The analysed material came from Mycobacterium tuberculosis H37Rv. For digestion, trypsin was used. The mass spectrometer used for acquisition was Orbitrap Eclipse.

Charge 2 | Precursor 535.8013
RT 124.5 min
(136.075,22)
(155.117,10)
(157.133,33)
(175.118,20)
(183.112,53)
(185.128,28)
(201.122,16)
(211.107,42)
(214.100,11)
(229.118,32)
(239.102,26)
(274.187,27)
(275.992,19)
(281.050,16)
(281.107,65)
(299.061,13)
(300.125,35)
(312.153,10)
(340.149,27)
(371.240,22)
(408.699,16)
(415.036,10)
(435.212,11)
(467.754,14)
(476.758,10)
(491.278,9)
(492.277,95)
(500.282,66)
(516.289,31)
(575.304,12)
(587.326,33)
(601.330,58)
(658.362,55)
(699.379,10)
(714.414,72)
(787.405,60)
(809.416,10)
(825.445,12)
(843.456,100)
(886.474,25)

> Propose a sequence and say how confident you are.
#1 ALVEAAGGQVR 99%

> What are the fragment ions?
157.133	a2+
175.118	y1+
185.128	b2+
274.187	y2+
491.278	y10-H2O++
500.282	y10++
516.289	y5+
587.326	y6+
658.362	y7+
787.405	y8+
886.474	y9+

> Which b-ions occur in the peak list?
b2.

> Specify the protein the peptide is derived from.
Putative succinyl-diaminopimelate desuccinylase DapE (dapE, P9WHS9), residues 290 to 300.

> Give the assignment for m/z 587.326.
m/z 587.326 is labelled y6+, which refers to the last 6 residues (AGGQVR), charge 1+.